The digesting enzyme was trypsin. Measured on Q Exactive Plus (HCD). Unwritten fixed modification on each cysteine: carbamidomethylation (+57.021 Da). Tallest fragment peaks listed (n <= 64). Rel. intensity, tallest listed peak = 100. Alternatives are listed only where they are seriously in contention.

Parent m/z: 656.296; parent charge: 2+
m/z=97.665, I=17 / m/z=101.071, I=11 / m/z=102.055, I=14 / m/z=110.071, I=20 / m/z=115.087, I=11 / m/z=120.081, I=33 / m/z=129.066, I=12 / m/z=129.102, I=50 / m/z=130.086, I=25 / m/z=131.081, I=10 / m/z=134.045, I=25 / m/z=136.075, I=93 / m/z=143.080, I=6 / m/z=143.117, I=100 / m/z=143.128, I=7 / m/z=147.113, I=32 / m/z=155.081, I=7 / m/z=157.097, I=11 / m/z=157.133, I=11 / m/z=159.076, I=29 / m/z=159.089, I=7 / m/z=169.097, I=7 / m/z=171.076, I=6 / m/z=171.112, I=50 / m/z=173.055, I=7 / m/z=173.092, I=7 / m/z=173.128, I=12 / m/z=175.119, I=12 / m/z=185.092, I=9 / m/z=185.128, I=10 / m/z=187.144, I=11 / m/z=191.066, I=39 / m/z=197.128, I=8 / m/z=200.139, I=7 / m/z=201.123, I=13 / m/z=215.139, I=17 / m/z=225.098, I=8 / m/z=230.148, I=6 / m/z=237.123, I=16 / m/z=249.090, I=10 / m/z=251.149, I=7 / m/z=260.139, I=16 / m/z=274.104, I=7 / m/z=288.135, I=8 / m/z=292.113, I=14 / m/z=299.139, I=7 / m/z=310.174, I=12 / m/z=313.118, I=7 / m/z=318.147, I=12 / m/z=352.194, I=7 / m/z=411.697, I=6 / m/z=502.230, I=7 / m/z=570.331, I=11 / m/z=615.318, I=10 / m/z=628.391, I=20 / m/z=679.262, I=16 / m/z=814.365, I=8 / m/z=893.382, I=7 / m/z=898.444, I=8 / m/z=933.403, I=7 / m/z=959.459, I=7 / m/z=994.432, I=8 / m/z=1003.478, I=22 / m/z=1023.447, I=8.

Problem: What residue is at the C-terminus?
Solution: D (aspartate).

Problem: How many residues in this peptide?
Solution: 12 residues long.

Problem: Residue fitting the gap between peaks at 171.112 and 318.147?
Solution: That is a gap of 147.035, so it matches methionine (M) with oxidation (residue mass 147.035).

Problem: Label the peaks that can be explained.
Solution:
| m/z | ion |
|---|---|
| 110.071 | imm. H |
| 131.081 | int. TG-CO |
| 134.045 | y1+ |
| 136.075 | imm. Y |
| 143.117 | a2+ |
| 159.076 | int. TG |
| 171.112 | b2+ |
| 173.055 | y2-H2O+ |
| 187.144 | int. TI-CO |
| 191.066 | y2+ |
| 197.128 | int. TI-H2O |
| 215.139 | int. TI |
| 225.098 | int. HS |
| 249.090 | int. M[Oxidation]T |
| 251.149 | int. IH |
| 274.104 | y3-H2O+ |
| 292.113 | y3+ |
| 318.147 | b3+ |
| 352.194 | int. TIH |
| 502.230 | b5-H2O+ |
| 615.318 | b6-H2O+ |
| 679.262 | y6+ |
| 893.382 | y8+ |
| 994.432 | y9+ |

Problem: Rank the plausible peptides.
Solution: GIM[Oxidation]TTIHSYTGD, probability 99%

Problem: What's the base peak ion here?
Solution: The peak at m/z 143.117 comes from a2+, that is, the first 2 residues (GI), charge 1+, minus CO.

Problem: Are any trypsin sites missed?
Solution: Missed sites: 0.

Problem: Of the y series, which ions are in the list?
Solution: y1, y2, y3, y6, y8 and y9.